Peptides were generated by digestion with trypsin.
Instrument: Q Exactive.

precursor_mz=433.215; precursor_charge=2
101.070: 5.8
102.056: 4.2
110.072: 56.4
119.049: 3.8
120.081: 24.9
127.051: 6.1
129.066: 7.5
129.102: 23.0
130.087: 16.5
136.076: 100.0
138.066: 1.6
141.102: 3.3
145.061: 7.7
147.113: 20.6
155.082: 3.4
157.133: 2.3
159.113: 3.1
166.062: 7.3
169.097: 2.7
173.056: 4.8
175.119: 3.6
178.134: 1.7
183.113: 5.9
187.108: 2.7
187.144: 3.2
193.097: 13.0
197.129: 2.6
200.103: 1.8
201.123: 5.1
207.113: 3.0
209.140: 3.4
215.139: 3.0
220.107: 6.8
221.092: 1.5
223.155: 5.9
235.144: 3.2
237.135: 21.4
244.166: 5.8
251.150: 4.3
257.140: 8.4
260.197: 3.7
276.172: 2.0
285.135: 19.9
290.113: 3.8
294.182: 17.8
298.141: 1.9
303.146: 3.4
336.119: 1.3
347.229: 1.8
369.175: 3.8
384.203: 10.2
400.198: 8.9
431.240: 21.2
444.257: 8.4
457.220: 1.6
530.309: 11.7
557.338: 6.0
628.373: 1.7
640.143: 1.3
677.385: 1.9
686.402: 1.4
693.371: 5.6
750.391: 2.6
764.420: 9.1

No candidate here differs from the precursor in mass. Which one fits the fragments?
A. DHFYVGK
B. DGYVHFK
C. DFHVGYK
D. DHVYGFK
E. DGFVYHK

The answer is B. Per candidate, the matched b and y ions number 2 for A, 8 for B, 2 for C, 3 for D and 4 for E.

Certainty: very strong
Peak labels:
m/z 147.11: y1 +K
m/z 294.18: y2 +F
m/z 431.24: y3 +H
m/z 530.31: y4 +V
m/z 693.37: y5 +Y
m/z 750.39: y6 +G
m/z 173.06: b2 +DG
m/z 336.12: b3 +Y
m/z 129.10: y1-H2O
m/z 130.09: y1-NH3
m/z 276.17: y2-H2O
m/z 145.06: a2
m/z 193.10: internal GY-CO
m/z 209.14: internal VH-CO
m/z 221.09: internal GY
m/z 237.14: internal VH
m/z 257.14: internal HF-CO
m/z 285.14: internal HF
m/z 384.20: internal VHF
m/z 400.20: internal YVH
m/z 457.22: internal GYVH
m/z 110.07: imm(H)
m/z 120.08: imm(F)
m/z 136.08: imm(Y)